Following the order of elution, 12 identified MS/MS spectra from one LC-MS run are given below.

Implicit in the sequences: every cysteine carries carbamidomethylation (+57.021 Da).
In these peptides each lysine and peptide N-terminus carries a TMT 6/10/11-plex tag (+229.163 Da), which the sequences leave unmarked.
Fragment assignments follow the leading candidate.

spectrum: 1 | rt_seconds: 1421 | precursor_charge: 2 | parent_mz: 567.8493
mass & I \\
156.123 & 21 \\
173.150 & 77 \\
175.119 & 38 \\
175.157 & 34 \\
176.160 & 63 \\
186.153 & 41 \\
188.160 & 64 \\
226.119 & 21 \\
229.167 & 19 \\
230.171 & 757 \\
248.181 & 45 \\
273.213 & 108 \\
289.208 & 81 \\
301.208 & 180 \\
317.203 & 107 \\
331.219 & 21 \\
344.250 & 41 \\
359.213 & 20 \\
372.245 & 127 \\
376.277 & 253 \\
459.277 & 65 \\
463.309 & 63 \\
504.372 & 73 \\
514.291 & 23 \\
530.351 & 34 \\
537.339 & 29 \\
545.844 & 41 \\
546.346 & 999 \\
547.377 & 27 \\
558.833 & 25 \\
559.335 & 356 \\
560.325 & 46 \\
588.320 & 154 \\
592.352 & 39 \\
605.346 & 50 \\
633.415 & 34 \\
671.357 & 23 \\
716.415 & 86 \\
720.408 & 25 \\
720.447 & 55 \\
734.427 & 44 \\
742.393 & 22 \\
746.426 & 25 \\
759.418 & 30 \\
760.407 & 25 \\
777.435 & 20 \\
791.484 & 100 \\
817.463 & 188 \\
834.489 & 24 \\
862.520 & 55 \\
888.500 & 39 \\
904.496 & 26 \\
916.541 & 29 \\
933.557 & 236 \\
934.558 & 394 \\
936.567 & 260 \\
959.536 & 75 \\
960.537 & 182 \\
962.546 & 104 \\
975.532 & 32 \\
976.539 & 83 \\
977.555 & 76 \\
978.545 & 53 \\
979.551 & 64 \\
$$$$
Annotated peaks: 376.277 y(1), 834.489 y(7), 301.208 b(1), 372.245 b(2), 459.277 b(3), 560.325 b(4), 759.418 b(7), 746.426 y(6)-NH3, 817.463 y(7)-NH3, 273.213 a(1), 344.250 a(2), 559.335 prec-NH3 2+, 230.171 whole tag
Likeliest peptide: AASTAAGK
Match confidence: 95%
Precursor neutral mass: 1133.684 Da
Residues the ladder does not order: A5-G7

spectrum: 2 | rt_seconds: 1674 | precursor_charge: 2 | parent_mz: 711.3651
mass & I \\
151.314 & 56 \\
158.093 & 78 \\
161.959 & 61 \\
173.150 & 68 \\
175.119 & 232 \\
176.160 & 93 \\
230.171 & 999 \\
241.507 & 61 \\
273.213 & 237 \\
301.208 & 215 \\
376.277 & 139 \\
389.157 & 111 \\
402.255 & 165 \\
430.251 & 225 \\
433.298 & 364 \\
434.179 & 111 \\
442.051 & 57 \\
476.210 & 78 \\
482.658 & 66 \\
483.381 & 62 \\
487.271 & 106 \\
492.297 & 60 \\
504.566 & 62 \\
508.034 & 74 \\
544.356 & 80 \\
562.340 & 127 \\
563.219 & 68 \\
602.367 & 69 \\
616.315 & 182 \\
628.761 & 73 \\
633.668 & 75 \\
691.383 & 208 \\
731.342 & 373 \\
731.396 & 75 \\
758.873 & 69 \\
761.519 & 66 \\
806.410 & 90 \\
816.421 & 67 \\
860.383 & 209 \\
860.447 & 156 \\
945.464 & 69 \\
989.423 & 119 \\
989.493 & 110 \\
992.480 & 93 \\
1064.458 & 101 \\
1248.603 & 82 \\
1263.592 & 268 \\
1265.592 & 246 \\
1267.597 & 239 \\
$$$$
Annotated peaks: 376.277 y(1), 433.298 y(2), 562.340 y(3), 691.383 y(4), 806.410 y(5), 992.480 y(7), 301.208 b(1), 430.251 b(2), 487.271 b(3), 616.315 b(4), 731.342 b(5), 860.383 b(6), 989.423 b(7), 273.213 a(1), 402.255 a(2), 230.171 whole tag
Likeliest peptide: AEGEDEEGK
Match confidence: 99%
Precursor neutral mass: 1420.716 Da
Residues the ladder does not order: none

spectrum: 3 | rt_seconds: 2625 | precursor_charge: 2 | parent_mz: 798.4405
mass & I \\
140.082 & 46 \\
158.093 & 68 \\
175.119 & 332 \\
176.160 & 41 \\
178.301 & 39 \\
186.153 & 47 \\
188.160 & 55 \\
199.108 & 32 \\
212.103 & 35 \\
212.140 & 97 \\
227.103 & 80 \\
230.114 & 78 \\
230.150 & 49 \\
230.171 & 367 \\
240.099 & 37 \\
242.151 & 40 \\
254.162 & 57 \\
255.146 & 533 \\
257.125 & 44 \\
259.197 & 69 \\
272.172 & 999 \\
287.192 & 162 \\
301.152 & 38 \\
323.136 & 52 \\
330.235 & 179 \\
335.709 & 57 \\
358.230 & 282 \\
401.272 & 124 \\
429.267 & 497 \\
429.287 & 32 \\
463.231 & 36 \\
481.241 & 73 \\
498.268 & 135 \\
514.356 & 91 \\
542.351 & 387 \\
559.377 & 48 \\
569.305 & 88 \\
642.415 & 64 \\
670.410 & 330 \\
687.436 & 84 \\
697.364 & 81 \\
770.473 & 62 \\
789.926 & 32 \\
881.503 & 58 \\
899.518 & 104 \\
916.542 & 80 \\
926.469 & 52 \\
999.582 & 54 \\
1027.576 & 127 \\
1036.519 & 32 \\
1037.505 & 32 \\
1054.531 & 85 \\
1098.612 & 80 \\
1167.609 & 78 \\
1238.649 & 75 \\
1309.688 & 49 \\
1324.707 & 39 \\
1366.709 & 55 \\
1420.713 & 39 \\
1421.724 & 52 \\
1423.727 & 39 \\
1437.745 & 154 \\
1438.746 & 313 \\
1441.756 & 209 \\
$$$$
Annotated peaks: 175.119 y(1), 272.172 y(2), 498.268 y(4), 569.305 y(5), 697.364 y(6), 926.469 y(8), 1054.531 y(9), 1167.609 y(10), 1238.649 y(11), 1309.688 y(12), 287.192 b(1), 358.230 b(2), 429.267 b(3), 542.351 b(4), 670.410 b(5), 899.518 b(7), 1027.576 b(8), 1098.612 b(9), 1324.707 b(11), 158.093 y(1)-NH3, 254.162 y(2)-H2O, 255.146 y(2)-NH3, 481.241 y(4)-NH3, 1036.519 y(9)-H2O, 1037.505 y(9)-NH3, 881.503 b(7)-H2O, 259.197 a(1), 330.235 a(2), 401.272 a(3), 514.356 a(4), 642.415 a(5), 999.582 a(8), 789.926 prec-NH3 2+, 199.108 internal PE-CO, 212.103 internal QT-H2O, 227.103 internal PE, 230.114 internal QT, 242.151 internal LQ, 257.125 internal QQ, 301.152 internal TQA, 230.171 whole tag
Likeliest peptide: GAALQQTQAPEPR
Match confidence: 99%
Precursor neutral mass: 1594.866 Da
Residues the ladder does not order: Q6-T7, P10-E11

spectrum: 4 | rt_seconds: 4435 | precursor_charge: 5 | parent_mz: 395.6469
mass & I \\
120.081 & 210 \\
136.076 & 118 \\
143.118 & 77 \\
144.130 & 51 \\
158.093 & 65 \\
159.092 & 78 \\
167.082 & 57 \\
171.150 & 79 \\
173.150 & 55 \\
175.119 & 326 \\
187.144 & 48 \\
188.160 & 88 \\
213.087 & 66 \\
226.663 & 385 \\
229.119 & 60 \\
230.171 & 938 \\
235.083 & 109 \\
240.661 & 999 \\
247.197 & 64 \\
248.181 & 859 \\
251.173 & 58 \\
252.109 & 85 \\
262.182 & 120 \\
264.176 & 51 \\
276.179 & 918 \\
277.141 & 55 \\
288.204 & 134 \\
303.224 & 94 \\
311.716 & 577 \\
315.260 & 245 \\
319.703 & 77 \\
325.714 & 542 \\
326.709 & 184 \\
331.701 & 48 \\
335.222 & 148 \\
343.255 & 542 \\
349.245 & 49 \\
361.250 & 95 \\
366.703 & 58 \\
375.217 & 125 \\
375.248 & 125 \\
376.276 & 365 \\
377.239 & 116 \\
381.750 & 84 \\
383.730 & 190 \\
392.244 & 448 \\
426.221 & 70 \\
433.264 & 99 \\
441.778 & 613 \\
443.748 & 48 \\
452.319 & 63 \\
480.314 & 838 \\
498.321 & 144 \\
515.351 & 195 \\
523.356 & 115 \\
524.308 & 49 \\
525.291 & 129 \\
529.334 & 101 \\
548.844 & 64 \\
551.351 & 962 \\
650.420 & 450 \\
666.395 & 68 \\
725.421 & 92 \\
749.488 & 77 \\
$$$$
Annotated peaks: 376.276 y(1), 335.222 y(3) 2+, 392.244 y(4) 2+, 441.778 y(5) 2+, 498.321 y(6) 2+, 548.844 y(7) 2+, 343.255 b(1), 480.314 b(2), 240.661 b(2) 2+, 551.351 b(3), 276.179 b(3) 2+, 650.420 b(4), 325.714 b(4) 2+, 749.488 b(5), 375.248 b(5) 2+, 515.351 y(2)-NH3, 326.709 y(3)-NH3 2+, 383.730 y(4)-NH3 2+, 433.264 y(5)-NH3 2+, 315.260 a(1), 452.319 a(2), 523.356 a(3), 229.119 internal VE, 252.109 internal NH, 230.171 whole tag
Likeliest peptide: LHAVVETLVNHRK
Match confidence: 99%
Precursor neutral mass: 1973.198 Da
Residues the ladder does not order: H11-R12

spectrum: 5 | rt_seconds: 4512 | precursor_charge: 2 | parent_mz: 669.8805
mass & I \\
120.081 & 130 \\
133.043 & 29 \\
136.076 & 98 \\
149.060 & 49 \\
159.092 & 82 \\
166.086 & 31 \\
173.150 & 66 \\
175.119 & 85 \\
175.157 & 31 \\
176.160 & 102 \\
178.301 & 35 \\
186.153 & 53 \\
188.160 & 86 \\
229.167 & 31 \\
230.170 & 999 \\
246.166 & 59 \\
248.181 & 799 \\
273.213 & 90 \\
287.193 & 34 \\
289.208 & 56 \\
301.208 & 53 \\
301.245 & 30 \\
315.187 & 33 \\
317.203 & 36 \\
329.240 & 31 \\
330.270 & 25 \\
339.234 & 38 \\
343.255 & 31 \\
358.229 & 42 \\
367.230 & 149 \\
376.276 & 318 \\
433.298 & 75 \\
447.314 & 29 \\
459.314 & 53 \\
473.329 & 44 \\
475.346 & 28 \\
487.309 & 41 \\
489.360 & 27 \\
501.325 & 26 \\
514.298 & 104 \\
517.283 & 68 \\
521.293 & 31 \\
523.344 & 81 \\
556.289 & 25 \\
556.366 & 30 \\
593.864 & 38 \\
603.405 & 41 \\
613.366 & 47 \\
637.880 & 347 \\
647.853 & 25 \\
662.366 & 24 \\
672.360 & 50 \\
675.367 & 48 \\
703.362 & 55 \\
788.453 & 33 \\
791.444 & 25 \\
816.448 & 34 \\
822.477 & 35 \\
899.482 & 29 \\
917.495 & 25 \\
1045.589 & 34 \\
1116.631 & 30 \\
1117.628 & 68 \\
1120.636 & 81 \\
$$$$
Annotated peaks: 376.276 y(1), 822.477 y(4), 301.208 b(1), 517.283 b(3), 703.362 b(4), 816.448 b(5), 459.314 y(2)-CH4SO, 899.482 b(6)-CH4SO, 273.213 a(1), 675.367 a(4), 788.453 a(5), 637.880 prec-CH4SO 2+, 159.092 imm. W, 230.170 whole tag
Likeliest peptide: ASEWLM[Oxidation]K
Match confidence: 90%
Precursor neutral mass: 1337.746 Da
Residues the ladder does not order: S2-E3

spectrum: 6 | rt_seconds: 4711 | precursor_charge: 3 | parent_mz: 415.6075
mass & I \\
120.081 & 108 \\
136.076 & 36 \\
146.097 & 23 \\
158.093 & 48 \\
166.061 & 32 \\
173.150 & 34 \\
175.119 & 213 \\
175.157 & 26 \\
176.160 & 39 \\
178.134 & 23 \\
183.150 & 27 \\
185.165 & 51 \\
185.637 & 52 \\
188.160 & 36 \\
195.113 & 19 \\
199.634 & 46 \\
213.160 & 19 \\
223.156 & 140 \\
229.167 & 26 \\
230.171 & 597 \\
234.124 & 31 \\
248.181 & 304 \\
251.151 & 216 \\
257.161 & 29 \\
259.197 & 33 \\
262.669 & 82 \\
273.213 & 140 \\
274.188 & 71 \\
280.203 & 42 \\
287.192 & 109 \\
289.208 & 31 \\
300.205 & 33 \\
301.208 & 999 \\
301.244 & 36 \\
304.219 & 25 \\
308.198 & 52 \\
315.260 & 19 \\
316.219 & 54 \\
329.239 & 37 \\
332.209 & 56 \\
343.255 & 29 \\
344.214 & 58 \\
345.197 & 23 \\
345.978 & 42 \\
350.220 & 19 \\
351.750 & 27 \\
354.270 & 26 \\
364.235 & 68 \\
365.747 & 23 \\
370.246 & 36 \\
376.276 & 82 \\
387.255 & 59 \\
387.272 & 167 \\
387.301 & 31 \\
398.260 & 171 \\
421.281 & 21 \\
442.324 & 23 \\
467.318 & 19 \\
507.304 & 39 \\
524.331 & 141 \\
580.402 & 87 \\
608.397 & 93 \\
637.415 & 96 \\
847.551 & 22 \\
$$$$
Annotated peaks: 175.119 y(1), 274.188 y(2), 387.272 y(3), 524.331 y(4), 262.669 y(4) 2+, 637.415 y(5), 847.551 y(7), 301.208 b(1), 398.260 b(2), 608.397 b(4), 158.093 y(1)-NH3, 257.161 y(2)-NH3, 370.246 y(3)-NH3, 507.304 y(4)-NH3, 273.213 a(1), 467.318 a(3), 580.402 a(4), 185.165 internal LV-CO, 195.113 internal PP, 213.160 internal LV, 223.156 internal LH-CO, 251.151 internal LH, 308.198 internal PPL, 350.220 internal HLV, 364.235 internal LLH, 421.281 internal PPLL, 230.171 whole tag
Likeliest peptide: APPLLHLVR
Match confidence: 99%
Precursor neutral mass: 1243.801 Da
Residues the ladder does not order: P3-L4

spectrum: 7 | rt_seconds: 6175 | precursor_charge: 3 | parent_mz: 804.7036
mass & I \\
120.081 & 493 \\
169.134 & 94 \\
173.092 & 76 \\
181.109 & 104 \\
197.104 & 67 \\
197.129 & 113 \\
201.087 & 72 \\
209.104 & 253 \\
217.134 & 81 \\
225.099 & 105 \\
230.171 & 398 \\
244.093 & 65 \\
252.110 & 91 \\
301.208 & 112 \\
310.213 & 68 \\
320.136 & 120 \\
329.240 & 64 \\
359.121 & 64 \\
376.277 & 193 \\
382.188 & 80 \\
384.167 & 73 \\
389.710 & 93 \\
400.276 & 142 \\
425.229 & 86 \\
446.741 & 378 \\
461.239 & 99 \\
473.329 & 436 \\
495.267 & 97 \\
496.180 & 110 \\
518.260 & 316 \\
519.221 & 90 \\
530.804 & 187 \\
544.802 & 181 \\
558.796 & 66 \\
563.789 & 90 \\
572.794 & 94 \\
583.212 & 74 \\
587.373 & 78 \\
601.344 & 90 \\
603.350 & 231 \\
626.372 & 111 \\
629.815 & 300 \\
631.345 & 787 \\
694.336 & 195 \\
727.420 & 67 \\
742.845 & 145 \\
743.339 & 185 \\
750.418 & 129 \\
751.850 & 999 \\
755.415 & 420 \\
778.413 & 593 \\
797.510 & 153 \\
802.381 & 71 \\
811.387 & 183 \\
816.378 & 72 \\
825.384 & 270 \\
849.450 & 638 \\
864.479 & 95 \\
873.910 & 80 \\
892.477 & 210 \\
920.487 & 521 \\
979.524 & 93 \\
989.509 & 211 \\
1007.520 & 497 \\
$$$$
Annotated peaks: 519.221 y(4), 301.208 b(1), 461.239 b(2), 518.260 b(3), 631.345 b(4), 778.413 b(5), 849.450 b(6), 920.487 b(7), 1007.520 b(8), 572.794 b(9) 2+, 629.815 b(10) 2+, 694.336 b(11) 2+, 751.850 b(12) 2+, 825.384 b(13) 2+, 873.910 b(14) 2+, 989.509 b(8)-H2O, 563.789 b(9)-H2O 2+, 742.845 b(12)-H2O 2+, 743.339 b(12)-NH3 2+, 816.378 b(13)-H2O 2+, 603.350 a(4), 750.418 a(5), 979.524 a(8), 173.092 internal AE-CO, 181.109 internal HA-CO, 197.104 internal SH-CO, 201.087 internal AE, 209.104 internal HA, 225.099 internal SH, 244.093 internal NE, 252.110 internal HN, 359.121 internal NED, 382.188 internal PFH, 496.180 internal HNED, 120.081 imm. F, 230.171 whole tag
Likeliest peptide: ACGLFAASHNEDFPFHAEY
Match confidence: 99%
Precursor neutral mass: 2411.089 Da
Residues the ladder does not order: H16-Y19

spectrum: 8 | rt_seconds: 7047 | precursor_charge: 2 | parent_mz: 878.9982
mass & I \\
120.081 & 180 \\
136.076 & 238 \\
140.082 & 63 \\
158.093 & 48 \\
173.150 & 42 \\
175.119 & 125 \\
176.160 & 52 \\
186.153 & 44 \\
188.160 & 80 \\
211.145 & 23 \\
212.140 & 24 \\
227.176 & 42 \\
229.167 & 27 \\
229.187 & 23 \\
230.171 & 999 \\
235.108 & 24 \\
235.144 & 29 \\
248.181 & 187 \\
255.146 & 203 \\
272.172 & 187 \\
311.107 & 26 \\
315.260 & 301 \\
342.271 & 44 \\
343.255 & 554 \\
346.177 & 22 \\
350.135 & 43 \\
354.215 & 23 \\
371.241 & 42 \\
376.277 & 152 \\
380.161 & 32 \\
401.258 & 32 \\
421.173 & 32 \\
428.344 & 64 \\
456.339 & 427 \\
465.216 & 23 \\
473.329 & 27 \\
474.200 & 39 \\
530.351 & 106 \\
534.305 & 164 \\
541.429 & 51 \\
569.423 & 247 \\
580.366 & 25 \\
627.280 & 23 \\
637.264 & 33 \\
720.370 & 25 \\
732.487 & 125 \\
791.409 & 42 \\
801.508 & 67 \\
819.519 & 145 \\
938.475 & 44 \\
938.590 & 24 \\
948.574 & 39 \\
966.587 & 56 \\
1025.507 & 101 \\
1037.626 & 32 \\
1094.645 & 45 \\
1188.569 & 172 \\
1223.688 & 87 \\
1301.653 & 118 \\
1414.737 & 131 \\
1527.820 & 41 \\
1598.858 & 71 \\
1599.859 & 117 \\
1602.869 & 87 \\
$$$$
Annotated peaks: 175.119 y(1), 272.172 y(2), 371.241 y(3), 534.305 y(4), 720.370 y(6), 791.409 y(7), 938.475 y(8), 1025.507 y(9), 1188.569 y(10), 1301.653 y(11), 1414.737 y(12), 343.255 b(1), 456.339 b(2), 569.423 b(3), 732.487 b(4), 819.519 b(5), 966.587 b(6), 1037.626 b(7), 1094.645 b(8), 1223.688 b(9), 158.093 y(1)-NH3, 255.146 y(2)-NH3, 354.215 y(3)-NH3, 801.508 b(5)-H2O, 948.574 b(6)-H2O, 315.260 a(1), 428.344 a(2), 541.429 a(3), 938.590 a(6), 227.176 internal LI, 235.108 internal SF, 350.135 internal GEY, 421.173 internal AGEY, 120.081 imm. F, 136.076 imm. Y, 230.171 whole tag
Likeliest peptide: LLIYSFAGEYVPR
Match confidence: 99%
Precursor neutral mass: 1755.982 Da
Residues the ladder does not order: none

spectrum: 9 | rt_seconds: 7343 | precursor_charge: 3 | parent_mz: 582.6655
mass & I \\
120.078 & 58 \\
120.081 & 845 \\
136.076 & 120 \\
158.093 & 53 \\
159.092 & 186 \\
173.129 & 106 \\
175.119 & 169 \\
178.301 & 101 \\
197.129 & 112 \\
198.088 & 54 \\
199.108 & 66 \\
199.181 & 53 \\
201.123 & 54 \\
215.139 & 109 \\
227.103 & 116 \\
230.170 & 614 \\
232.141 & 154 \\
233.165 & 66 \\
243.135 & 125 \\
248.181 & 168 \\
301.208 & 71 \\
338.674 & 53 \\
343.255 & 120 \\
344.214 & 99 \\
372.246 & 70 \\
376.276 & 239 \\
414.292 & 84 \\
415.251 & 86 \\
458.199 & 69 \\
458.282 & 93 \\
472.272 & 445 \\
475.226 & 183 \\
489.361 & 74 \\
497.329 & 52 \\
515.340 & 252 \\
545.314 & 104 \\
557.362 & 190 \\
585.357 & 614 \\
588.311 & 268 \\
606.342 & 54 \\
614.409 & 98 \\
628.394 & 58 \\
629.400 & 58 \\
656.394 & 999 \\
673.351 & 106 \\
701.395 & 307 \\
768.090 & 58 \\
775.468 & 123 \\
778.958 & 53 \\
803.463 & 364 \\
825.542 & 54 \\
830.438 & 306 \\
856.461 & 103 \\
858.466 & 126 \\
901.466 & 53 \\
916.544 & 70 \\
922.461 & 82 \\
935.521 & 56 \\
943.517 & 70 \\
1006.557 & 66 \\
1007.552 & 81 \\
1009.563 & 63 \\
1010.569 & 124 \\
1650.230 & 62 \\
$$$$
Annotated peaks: 175.119 y(1), 232.141 y(2), 475.226 y(4), 588.311 y(5), 701.395 y(6), 830.438 y(7), 943.517 y(8), 344.214 b(1), 415.251 b(2), 472.272 b(3), 585.357 b(4), 656.394 b(5), 803.463 b(6), 916.544 b(7), 158.093 y(1)-NH3, 458.199 y(4)-NH3, 557.362 a(4), 775.468 a(6), 215.139 internal IE-CO, 243.135 internal IE, 120.081 imm. F, 230.170 whole tag
Likeliest peptide: NAGLAFIELINEGR
Match confidence: 99%
Precursor neutral mass: 1744.975 Da
Residues the ladder does not order: N11-E12

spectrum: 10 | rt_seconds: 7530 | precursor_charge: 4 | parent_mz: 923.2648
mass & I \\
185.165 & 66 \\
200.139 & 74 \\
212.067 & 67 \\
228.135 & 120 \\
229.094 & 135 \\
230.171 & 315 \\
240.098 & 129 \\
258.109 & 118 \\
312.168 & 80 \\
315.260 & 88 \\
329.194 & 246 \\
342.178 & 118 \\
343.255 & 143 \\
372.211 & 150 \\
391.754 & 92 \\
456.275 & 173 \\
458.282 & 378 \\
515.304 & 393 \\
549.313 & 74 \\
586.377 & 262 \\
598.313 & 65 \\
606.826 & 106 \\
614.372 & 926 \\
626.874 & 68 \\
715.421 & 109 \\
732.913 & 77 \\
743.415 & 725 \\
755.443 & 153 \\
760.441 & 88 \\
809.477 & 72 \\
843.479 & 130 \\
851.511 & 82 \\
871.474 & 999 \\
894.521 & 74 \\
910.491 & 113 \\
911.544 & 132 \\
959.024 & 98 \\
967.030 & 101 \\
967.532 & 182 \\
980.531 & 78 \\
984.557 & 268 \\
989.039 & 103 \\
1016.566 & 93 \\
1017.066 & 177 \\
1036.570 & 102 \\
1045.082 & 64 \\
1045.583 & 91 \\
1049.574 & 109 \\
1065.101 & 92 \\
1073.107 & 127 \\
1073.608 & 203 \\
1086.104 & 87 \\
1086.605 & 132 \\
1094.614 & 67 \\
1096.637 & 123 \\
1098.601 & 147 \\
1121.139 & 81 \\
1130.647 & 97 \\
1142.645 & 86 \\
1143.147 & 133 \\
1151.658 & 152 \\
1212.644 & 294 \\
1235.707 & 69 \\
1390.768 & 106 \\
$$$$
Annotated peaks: 329.194 y(3), 391.754 y(7) 2+, 911.544 y(8), 456.275 y(8) 2+, 626.874 y(11) 2+, 732.913 y(13) 2+, 343.255 b(1), 458.282 b(2), 515.304 b(3), 614.372 b(4), 743.415 b(5), 871.474 b(6), 984.557 b(7), 1098.601 b(8), 1212.644 b(9), 312.168 y(3)-NH3, 894.521 y(8)-NH3, 1235.707 y(11)-NH3, 967.532 b(7)-NH3, 315.260 a(1), 586.377 a(4), 715.421 a(5), 843.479 a(6), 200.139 internal LN-CO, 228.135 internal LN, 229.094 internal NN, 240.098 internal EQ-H2O, 258.109 internal EQ, 342.178 internal LNN, 230.171 whole tag
Likeliest peptide: IDGVEQLNNILVIGM[Oxidation]TNRPDLIDEALLRPGR
Match confidence: 90%
Precursor neutral mass: 3689.030 Da
Residues the ladder does not order: I10-R18, P19-D20, L21-D23, A25-R28, P29-R31

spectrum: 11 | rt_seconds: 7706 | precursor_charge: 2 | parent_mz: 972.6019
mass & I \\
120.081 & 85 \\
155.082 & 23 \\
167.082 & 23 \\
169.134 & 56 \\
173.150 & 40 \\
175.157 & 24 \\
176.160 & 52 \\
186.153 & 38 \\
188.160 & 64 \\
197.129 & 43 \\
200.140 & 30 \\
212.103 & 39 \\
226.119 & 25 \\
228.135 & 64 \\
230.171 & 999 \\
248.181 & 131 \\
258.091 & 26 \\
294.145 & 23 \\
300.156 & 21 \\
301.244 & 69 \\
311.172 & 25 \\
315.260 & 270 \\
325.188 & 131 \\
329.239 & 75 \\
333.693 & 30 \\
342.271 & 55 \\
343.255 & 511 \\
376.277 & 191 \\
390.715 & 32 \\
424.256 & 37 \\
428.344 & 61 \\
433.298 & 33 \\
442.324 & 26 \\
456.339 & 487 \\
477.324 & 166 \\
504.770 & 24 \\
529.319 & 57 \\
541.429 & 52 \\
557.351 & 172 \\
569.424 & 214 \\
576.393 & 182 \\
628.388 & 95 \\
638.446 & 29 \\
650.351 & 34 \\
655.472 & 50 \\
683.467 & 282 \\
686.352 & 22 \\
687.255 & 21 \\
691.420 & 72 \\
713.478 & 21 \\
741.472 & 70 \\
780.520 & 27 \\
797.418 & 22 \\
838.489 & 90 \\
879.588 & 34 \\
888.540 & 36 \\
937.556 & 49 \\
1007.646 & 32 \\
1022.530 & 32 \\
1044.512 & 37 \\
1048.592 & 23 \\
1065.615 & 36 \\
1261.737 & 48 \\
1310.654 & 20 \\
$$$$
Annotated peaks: 376.277 y(1), 477.324 y(2), 576.393 y(3), 691.420 y(4), 838.489 y(5), 937.556 y(6), 1065.615 y(7), 1261.737 y(9), 343.255 b(1), 456.339 b(2), 569.424 b(3), 683.467 b(4), 780.520 b(5), 879.588 b(6), 1007.646 b(7), 1048.592 y(7)-NH3, 315.260 a(1), 428.344 a(2), 541.429 a(3), 655.472 a(4), 169.134 internal PV-CO, 197.129 internal PV, 200.140 internal LN-CO, 212.103 internal NP, 228.135 internal LN, 311.172 internal NPV, 325.188 internal LNP, 424.256 internal LNPV, 686.352 internal PVQVFD, 120.081 imm. F, 230.171 whole tag
Likeliest peptide: ILLNPVQVFDVTK
Match confidence: 99%
Precursor neutral mass: 1943.189 Da
Residues the ladder does not order: none

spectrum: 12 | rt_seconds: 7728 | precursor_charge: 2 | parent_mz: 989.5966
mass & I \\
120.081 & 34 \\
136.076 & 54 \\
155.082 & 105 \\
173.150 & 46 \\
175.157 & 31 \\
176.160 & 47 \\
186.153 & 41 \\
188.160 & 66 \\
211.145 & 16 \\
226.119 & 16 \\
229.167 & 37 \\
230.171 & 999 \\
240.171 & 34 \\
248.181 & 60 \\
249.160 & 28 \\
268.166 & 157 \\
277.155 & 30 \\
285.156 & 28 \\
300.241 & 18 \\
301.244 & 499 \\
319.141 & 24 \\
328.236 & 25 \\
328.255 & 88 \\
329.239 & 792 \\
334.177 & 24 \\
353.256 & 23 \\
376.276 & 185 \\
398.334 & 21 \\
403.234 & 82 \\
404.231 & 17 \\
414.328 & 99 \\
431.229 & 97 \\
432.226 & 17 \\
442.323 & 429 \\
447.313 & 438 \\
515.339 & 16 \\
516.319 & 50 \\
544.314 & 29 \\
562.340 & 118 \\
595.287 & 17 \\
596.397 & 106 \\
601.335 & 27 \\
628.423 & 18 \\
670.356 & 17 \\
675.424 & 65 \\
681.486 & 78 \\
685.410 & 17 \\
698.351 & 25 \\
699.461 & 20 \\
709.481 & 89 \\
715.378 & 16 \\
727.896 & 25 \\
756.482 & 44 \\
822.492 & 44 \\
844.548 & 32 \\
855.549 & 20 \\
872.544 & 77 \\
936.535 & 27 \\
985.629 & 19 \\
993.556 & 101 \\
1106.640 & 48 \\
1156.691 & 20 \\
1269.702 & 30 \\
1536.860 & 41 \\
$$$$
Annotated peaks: 376.276 y(1), 447.313 y(2), 562.340 y(3), 675.424 y(4), 822.492 y(5), 936.535 y(6), 993.556 y(7), 1106.640 y(8), 1269.702 y(9), 1536.860 y(12), 329.239 b(1), 442.323 b(2), 596.397 b(4), 709.481 b(5), 872.544 b(6), 985.629 b(7), 1156.691 b(9), 301.244 a(1), 414.328 a(2), 681.486 a(5), 844.548 a(6), 155.082 internal PG, 211.145 internal LP, 249.160 internal LY-CO, 268.166 internal LPG, 277.155 internal LY, 285.156 internal LGN, 319.141 internal GNF, 334.177 internal GLY, 431.229 internal PGLY, 432.226 internal LGNF, 544.314 internal PGLYL, 601.335 internal PGLYLG, 120.081 imm. F, 136.076 imm. Y, 230.171 whole tag
Likeliest peptide: VLPGLYLGNFIDAK
Match confidence: 99%
Precursor neutral mass: 1977.179 Da
Residues the ladder does not order: P3-G4

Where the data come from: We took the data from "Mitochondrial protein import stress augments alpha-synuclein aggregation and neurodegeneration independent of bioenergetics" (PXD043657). The sample is from Mus musculus. The sample: material: spinal cord, Triton X-100 insoluble fraction; extract: 0.5% Triton X-100 insoluble fraction. Digestion: trypsin. The spectra were recorded on Orbitrap Fusion Lumos.